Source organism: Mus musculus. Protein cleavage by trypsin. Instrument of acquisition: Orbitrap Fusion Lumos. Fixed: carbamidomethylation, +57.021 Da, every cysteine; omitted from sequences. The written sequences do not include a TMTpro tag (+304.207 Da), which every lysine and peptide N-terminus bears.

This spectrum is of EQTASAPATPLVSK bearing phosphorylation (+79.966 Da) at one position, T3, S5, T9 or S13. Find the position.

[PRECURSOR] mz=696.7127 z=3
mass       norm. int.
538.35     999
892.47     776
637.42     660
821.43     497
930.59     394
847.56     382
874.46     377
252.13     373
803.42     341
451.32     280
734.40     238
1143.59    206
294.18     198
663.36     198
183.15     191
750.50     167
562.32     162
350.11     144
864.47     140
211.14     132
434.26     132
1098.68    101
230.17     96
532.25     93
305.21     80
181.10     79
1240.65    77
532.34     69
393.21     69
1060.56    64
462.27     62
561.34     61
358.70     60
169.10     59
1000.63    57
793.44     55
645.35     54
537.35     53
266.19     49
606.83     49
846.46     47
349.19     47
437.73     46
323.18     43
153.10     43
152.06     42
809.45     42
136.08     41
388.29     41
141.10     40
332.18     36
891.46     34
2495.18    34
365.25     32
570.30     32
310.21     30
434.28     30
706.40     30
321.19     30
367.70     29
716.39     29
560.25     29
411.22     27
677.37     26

T9 accounts for b5 at 821.43, b6 at 892.47 and b8 at 1060.56, which S5 cannot do. T9 fits y2 at 538.35, y3 at 637.42 and y5 at 847.56; the alternative, S13, fails to. b4 at 734.40, b5 at 821.43 and b6 at 892.47: consistent with T9, not with T3. The site turns out to be T9: EQTASAPAT[Phospho]PLVSK.

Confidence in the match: very high, 99%
Labelled peaks: 141.10 (int AP-CO), 169.10 (int AP), 183.15 (int PL-CO), 211.14 (int PL), 305.21 (whole tag), 310.21 (int PLV), 350.11 (int PAT[Phospho]), 434.26 (b1), 451.32 (y1), 538.35 (y2), 560.25 (int PAT[Phospho]PL), 562.32 (b2), 637.42 (y3), 645.35 (b3-H2O), 663.36 (b3), 706.40 (a4), 716.39 (b4-H2O), 734.40 (b4), 750.50 (y4), 793.44 (a5), 803.42 (b5-H2O), 821.43 (b5), 847.56 (y5), 864.47 (a6), 874.46 (b6-H2O), 892.47 (b6), 930.59 (y6-H3PO4), 1060.56 (b8), 1098.68 (y8-H3PO4), 1143.59 (b9-H3PO4), 1240.65 (b10-H3PO4)